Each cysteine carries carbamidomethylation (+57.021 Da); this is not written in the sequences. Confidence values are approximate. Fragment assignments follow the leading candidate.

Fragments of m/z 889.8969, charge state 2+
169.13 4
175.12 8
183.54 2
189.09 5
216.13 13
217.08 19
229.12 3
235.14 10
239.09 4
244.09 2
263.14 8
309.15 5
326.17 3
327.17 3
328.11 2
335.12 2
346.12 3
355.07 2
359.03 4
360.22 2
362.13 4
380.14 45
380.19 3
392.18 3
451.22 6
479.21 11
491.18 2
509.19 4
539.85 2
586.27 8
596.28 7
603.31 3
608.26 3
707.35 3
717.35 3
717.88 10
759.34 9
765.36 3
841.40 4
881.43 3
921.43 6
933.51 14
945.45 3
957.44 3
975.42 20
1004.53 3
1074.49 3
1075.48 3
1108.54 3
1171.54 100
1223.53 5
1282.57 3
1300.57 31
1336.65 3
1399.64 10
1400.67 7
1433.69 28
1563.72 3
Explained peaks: 175.12 (y1 +R) | 596.28 (y6) | 759.34 (y7 +Y) | 975.42 (y9 +SE) | 1074.49 (y10 +V) | 1171.54 (y11 +P) | 586.27 (y11++) | 1300.57 (y12 +E) | 1399.64 (y13 +V) | 217.08 (b2 +SE) | 380.14 (b3 +Y) | 479.21 (b4 +V) | 608.26 (b5 +E) | 1282.57 (y12-H2O) | 362.13 (b3-H2O) | 189.09 (a2) | 451.22 (a4) | 229.12 (internal VE) | 235.14 (internal YV-CO) | 263.14 (internal YV) | 326.17 (internal VEP) | 392.18 (internal EYV)
Match: SEYVEPVSEYGSGYGR [0.99]
Molecular formula: C78H111N19O29 | Explained intensity: 65% | Bonds covered: 9 of 15 | Source protein: Uncharacterized protein At5g39570 (LOC107774073, A0A1S3Y9T1) | Precursor neutral mass: 1777.779 Da | Residues the ladder does not order: S1-E2, S8-E9, G11-G15

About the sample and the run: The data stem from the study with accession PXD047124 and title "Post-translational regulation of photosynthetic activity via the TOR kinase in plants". The sample is from Nicotiana benthamiana. Conditions of this sample: material: leaf; treatment: biotin labelling; time: 2 h; extract: streptavidin enrichment of biotinylated proteins. Enzyme: trypsin. Mass spectrometer: Q Exactive. Fragmentation method: HCD.